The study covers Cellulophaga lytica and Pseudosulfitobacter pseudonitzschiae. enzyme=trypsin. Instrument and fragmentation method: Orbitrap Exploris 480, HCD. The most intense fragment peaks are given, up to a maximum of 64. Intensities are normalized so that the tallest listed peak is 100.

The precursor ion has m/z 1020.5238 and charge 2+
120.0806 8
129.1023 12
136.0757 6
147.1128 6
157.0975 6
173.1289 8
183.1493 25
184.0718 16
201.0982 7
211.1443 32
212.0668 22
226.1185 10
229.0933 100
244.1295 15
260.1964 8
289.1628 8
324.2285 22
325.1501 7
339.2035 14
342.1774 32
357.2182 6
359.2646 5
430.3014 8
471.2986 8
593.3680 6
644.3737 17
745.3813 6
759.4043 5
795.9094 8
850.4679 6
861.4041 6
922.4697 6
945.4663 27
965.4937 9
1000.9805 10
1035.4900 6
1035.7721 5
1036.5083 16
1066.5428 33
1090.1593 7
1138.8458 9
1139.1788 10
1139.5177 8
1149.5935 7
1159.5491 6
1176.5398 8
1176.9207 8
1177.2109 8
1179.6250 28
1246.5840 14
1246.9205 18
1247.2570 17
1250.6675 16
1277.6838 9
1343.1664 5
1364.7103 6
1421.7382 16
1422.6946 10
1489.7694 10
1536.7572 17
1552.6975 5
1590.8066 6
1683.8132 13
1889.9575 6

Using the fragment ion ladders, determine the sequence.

At charge 2+, a precursor m/z of 1020.5238 gives a neutral mass of 2039.033 Da.

With water plus a proton (19.018) as the starting point, the y ladder from the C-terminus reads:
y1 147.1128: +128.0950 = K
y2 260.1964: +113.0836 = L/I
y3 359.2646: +99.0682 = V
y4 430.3014: +71.0368 = A
y5 593.3680: +163.0666 = Y
y7 850.4679: +257.0999 = a gap that may be A + W, or E + Q (this step gives no order)
y8 965.4937: +115.0258 = D
y9 1066.5428: +101.0491 = T
y10 1179.6250: +113.0822 = L/I
y11 1250.6675: +71.0425 = A
y12 1364.7103: +114.0428 = N
y13 1421.7382: +57.0279 = G
y14 1536.7572: +115.0190 = D
y15 1683.8132: +147.0560 = F
Last y ion to whole peptide (MH+): 356.23 = a gap (residues unknown)

In the b series, reading runs from the N-terminus and begins at a proton (1.007):
b? 157.0975: +156.0902 = a gap that may be R, or G + V (this step gives no order)
b? 244.1295: +87.0320 = S
b? 357.2182: +113.0887 = L/I
b? 861.4041: +504.1859 = a gap (residues unknown)

The steps fix [gap 156.0902]SLFDGNALTD[gap 257.0999]YAVLK, where a mass stands for residues that they leave open. Any L could be I.

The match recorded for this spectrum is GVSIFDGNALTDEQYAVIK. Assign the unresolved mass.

156.0902: GV, 156.090 by calculation
257.0999: EQ, 257.101 by calculation
Its calculated mass is 2039.021 Da, and the precursor gives 2039.033.

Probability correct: 99%
Ions assigned:
- y9, 1066.5428
- y10, 1179.6250
- y14, 1536.7572
- y13, 1421.7382
- y11, 1250.6675
- b3, 244.1295
- b4-H2O, 339.2035
- y15, 1683.8132
- a2, 129.1023
- b3-H2O, 226.1185
- y8, 965.4937
- immonium F, 120.0806
- y2, 260.1964
- y4, 430.3014
- immonium Y, 136.0757
- y5, 593.3680
- y12, 1364.7103
- y1, 147.1128
- y7, 850.4679
- b2, 157.0975
- b9, 861.4041
- b4, 357.2182
- y3, 359.2646